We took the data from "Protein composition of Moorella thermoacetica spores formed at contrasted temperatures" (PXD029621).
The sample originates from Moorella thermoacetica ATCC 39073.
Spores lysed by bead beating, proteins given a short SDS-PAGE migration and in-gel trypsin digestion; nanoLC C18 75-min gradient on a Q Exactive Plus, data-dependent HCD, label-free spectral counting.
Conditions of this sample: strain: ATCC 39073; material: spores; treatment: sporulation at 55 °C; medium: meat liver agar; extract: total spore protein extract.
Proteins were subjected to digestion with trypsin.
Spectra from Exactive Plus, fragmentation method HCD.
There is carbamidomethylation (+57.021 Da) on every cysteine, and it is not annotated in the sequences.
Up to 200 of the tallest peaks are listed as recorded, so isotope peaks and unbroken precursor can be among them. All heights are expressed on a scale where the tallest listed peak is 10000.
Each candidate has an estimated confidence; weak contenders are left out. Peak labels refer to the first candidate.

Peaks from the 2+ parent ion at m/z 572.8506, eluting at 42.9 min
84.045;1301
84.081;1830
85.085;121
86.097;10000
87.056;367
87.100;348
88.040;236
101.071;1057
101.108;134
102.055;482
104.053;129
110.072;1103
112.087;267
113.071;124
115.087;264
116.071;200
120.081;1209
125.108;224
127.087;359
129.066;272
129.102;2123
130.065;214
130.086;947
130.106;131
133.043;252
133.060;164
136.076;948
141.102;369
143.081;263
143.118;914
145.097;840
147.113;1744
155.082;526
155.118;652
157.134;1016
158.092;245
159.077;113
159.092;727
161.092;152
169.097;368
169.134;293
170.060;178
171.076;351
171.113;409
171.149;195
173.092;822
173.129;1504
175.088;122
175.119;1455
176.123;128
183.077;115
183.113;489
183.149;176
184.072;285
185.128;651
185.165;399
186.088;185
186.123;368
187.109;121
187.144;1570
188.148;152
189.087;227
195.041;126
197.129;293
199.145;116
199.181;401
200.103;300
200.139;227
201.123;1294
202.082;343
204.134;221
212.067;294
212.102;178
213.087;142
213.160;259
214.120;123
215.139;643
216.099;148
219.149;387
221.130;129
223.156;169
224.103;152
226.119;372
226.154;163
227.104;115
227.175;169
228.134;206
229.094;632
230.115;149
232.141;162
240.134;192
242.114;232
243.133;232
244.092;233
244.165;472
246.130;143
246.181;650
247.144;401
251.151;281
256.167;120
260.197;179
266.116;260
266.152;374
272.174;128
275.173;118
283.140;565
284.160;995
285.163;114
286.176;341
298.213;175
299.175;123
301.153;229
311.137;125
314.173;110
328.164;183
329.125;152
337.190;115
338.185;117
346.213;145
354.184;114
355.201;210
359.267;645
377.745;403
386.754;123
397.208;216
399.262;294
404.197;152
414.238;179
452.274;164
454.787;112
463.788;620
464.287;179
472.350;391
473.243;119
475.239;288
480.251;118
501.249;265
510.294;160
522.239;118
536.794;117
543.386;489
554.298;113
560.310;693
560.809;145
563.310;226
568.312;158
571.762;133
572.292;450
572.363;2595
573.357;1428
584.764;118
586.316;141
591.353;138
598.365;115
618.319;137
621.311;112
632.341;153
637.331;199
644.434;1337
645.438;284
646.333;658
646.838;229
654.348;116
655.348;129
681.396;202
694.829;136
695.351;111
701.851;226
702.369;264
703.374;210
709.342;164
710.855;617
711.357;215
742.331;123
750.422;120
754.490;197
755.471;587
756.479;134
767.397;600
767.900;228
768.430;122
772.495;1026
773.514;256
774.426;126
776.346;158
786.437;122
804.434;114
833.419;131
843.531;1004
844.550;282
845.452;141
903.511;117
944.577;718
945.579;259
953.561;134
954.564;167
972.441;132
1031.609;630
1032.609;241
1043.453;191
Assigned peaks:
y1 +K: 147.113
y2 +V: 246.181
y3 +L: 359.267
y4 +L: 472.350
y5 +A: 543.386
y6 +T: 644.434
y7 +Q: 772.495
y7 2+: 386.754
y8 +A: 843.531
y9 +T: 944.577
y10 +S: 1031.609
b2 +LS: 201.123
b8: 786.437
y1-H2O: 129.102
y1-NH3: 130.086
y7-NH3: 755.471
y7-H2O 2+: 377.745
y9-H2O 2+: 463.788
b2-H2O: 183.113
b3-H2O: 284.160
b4-H2O: 355.201
b8-H2O: 768.430
a2: 173.129
internal TAQ-H2O: 283.140
internal TAL: 286.176
internal ALL: 298.213
internal TAQ: 301.153
internal TALL: 399.262
internal QTAL: 414.238
Q-NH3 immonium: 84.045
K-NH3 immonium: 84.081
L/I immonium: 86.097
Q immonium: 101.071
K immonium: 101.108
K-NH3 immonium isotope: 85.085
L/I immonium isotope: 87.100
y1-H2O isotope: 130.106
b3-H2O isotope: 285.163
y9-H2O 2+ isotope: 464.287
y6 isotope: 645.438
y7-NH3 isotope: 756.479
y9 isotope: 945.579
y10 isotope: 1032.609
Peptide candidates:
1. LSTAQTALLVK - high, 99%
Monoisotopic mass: 1143.6863 Da | Mass error: +0.3 ppm | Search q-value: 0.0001 | Residues whose order the peaks leave open: none